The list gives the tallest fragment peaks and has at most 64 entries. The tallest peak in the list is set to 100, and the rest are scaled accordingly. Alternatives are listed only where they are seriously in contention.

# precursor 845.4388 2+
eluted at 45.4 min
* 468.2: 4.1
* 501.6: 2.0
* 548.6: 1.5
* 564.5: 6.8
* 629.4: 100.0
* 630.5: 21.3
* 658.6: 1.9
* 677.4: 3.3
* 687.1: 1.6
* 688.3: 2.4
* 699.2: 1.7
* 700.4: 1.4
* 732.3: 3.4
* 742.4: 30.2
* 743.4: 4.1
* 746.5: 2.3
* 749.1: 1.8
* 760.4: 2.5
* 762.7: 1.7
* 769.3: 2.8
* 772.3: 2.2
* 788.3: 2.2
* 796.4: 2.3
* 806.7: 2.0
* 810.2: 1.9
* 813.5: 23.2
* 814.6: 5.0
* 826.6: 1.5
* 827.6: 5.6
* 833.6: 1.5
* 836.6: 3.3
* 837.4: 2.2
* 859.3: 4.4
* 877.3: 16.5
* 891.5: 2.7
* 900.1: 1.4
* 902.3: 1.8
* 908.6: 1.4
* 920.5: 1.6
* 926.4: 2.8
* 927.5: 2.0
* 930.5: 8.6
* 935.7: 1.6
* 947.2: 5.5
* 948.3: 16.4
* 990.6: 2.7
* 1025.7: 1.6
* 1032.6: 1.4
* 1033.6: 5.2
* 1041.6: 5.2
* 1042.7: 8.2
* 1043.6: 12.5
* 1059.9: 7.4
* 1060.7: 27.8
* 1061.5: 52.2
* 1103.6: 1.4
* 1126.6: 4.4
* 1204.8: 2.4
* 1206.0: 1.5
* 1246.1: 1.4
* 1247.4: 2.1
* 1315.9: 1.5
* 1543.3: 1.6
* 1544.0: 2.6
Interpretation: GLGEQ[Deamidated]YDIAIPSGQLK
Certainty: probable, 95%
PTMs: deamidation on Q5; Molecular formula: C75H120N18O26; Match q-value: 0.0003; Stretches of unproven order: G1-L2, G3-Q5, D7-I8, P11-K16
Peak identities:
- 468.2: b5-H2O
- 629.4: y6
- 630.5: y6 M+1
- 742.4: y7
- 743.4: y7 M+1
- 760.4: y14++
- 796.4: y8-NH3
- 813.5: y8
- 814.6: y8 M+1
- 836.6: parent-H2O++
- 859.3: b8-H2O
- 877.3: b8
- 930.5: b9-H2O
- 948.3: b9
- 1041.6: y10
- 1043.6: b10-H2O
- 1061.5: b10
- 1204.8: y11

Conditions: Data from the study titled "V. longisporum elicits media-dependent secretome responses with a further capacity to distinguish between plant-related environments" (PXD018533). In terms of species, the sample is from Verticillium longisporum. The sample: strain: Vl43; material: culture supernatant (exoproteome); medium: simulated xylem medium; time: 4 days in test medium after 4 days pre-culture. The digesting enzyme was trypsin. Instrument: LTQ Orbitrap Velos; fragmentation: CID. MS2 resolution: low (0.5 m/z tolerance).